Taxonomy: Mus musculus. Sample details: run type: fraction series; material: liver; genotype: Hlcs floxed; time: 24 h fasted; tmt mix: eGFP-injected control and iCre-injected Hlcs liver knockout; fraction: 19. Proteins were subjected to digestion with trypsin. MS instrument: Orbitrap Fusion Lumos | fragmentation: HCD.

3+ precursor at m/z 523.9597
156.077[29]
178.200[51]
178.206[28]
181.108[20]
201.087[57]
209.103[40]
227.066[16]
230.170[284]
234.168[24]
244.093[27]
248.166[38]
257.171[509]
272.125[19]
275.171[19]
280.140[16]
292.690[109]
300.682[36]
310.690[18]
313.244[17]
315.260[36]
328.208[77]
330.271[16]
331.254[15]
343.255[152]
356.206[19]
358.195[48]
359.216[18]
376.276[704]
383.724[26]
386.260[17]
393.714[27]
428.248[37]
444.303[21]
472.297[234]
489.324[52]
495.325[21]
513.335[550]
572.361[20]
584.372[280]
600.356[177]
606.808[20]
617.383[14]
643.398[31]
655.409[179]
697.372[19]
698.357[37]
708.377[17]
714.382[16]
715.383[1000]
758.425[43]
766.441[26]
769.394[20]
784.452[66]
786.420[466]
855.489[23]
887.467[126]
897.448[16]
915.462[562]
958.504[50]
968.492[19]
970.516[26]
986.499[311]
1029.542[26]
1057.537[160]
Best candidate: [+229.1629]-LEQDAEAAHK[+229.1629]
Probability: 99%
Elemental formula: C62[13C]8H114N16[15N]2O22
Calculated monoisotopic mass: 1568.8564 Da
Mass error: +0.5 ppm
Backbone bonds with an ion: 9 of 9
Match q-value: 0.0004
From protein: Hydroxyproline dehydrogenase (Prodh2, Q8VCZ9)
Protein positions: 284-293
Order not fixed by the main ion series: none
Labelled peaks: 181.108: int(AH-CO); 201.087: int(AE); 209.103: int(AH); 230.170: intact tag; 244.093: int(QD); 257.171: y2^2+; 272.125: int(AEA); 280.140: int(AAH); 292.690: y3^2+; 315.260: a1; 328.208: y4^2+; 343.255: b1; 376.276: y1; 383.724: y5-H2O^2+; 428.248: y6^2+; 444.303: a2; 472.297: b2; 495.325: y2-H2O; 513.335: y2; 572.361: a3; 584.372: y3; 600.356: b3; 655.409: y4; 697.372: b4-H2O; 698.357: b4-NH3; 715.383: b4; 758.425: a5; 766.441: y5-H2O; 769.394: b5-NH3; 784.452: y5; 786.420: b5; 855.489: y6; 887.467: a6; 897.448: b6-H2O; 915.462: b6; 958.504: a7; 968.492: b7-H2O; 970.516: y7; 986.499: b7; 1029.542: a8; 1057.537: b8